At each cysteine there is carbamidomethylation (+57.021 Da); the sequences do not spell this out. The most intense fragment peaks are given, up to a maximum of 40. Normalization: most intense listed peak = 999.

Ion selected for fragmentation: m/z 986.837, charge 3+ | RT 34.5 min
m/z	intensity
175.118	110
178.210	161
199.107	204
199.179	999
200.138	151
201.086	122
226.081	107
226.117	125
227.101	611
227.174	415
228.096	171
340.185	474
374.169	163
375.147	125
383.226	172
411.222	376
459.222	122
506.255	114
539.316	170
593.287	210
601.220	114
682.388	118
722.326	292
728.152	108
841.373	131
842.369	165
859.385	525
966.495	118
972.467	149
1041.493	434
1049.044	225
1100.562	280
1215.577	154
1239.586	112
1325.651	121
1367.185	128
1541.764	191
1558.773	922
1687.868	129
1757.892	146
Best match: LISSAENFPEIAKPVFDKIHESNASSK
How sure: high, 90%
Lower-ranked matches: none in contention
Modifications: none; Bond coverage: 11 of 26; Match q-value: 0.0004; Source protein: Fused isobutyryl-CoA mutase (icmF, A5FHG1); Position in protein: 169-195; Species: Flavobacterium johnsoniae; Order taken from the database: S3-F8, P9-I11, A12-K13, P14-F16, N23-K27
Peak annotations: y5 = 506.26 | y6 = 593.29 | y7 = 722.33 | y8 = 859.39 | y9 = 972.47 | y10 = 1100.56 | y11 = 1215.58 | y14 = 1558.77 | y16 = 1757.89 | y19^2 = 1049.04 | b2 = 227.17 | y8-H2O = 841.37 | b4-H2O = 383.23 | a2 = 199.18 | internal-PE-CO = 199.11 | internal-AK = 200.14 | internal-AE = 201.09 | internal-PE = 227.10 | internal-PEI = 340.19 | internal-FPE = 374.17 | internal-SSAE = 375.15 | internal-PEIA = 411.22 | internal-PVFD = 459.22 | internal-PEIAK = 539.32

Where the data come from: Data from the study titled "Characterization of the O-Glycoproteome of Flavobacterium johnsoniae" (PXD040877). Sampled organism(s): Flavobacterium johnsoniae UW101. The sample: strain: UW101; material: soluble fraction; extract: SDS-PAGE gel bands, trypsin digest. Protease for the digest: trypsin. Run on Orbitrap Fusion Lumos.